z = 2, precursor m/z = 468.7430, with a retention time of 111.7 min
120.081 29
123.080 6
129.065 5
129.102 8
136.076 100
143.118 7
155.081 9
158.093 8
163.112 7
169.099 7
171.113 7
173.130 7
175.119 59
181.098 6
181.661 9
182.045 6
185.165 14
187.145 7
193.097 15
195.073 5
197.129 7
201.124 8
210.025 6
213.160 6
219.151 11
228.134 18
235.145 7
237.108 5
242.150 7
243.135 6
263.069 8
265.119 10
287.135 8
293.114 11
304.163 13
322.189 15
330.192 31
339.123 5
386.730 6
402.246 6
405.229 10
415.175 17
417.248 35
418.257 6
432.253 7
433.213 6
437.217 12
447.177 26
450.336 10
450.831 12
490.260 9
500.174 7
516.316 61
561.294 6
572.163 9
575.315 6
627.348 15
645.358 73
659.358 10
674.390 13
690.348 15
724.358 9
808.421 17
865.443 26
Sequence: AGYEVLER
Certainty: 99%
Modified residues: none
Molecular formula: C41H65N11O14
Theoretical neutral mass: 935.4712 Da
Error: +0.2 ppm
Explained intensity: 50%
Backbone bonds with an ion: 7 of 7
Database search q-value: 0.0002
Order not shown by the fragments: none
Annotation: 129.065 [b2], 136.076 [imm. Y], 158.093 [y1-NH3], 175.119 [y1], 185.165 [int VL-CO], 213.160 [int VL], 243.135 [int LE], 265.119 [int YE-CO], 287.135 [y2-NH3], 293.114 [int YE], 304.163 [y2], 417.248 [y3], 516.316 [y4], 627.348 [y5-H2O], 645.358 [y5], 808.421 [y6], 865.443 [y7]

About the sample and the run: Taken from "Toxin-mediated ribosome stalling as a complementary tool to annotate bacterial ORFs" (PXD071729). The sample was prepared from Mycobacterium tuberculosis H37Rv. Proteins were digested with trypsin. Measured on Orbitrap Eclipse.